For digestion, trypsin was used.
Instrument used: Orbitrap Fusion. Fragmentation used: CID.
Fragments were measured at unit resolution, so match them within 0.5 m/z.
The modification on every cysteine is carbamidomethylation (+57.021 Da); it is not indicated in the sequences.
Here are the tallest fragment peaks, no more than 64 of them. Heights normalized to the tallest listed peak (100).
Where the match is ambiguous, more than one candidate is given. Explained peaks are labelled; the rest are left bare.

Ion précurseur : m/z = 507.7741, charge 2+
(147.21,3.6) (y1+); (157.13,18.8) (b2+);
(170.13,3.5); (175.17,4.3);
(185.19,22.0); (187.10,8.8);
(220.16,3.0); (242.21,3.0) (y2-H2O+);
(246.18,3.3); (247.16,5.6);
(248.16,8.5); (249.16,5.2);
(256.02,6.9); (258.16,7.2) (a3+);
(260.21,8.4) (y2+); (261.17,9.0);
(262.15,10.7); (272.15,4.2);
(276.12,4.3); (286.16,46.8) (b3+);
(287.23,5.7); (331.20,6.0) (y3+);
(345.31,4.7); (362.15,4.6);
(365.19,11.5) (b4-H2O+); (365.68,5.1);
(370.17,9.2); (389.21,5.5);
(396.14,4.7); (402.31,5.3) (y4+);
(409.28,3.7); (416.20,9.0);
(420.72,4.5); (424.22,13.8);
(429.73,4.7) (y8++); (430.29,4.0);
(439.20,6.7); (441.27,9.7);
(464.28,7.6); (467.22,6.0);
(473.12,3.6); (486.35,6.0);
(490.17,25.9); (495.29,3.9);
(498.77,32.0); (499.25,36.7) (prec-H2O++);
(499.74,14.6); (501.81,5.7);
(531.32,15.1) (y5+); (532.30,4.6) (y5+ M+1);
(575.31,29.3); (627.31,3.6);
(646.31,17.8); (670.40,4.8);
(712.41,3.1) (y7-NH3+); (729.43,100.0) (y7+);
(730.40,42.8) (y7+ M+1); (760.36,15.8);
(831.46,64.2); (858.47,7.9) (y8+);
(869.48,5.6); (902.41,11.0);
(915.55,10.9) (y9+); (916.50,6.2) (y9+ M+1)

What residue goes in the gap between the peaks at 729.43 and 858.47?
The residue mass of glutamate (E) is 129.04, which matches the gap of 129.04.

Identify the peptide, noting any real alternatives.
#1 VGEPTEAALK	firm, 99%

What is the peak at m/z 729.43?
m/z 729.43 corresponds to y7+, i.e. the last 7 residues (PTEAALK), charge 1+.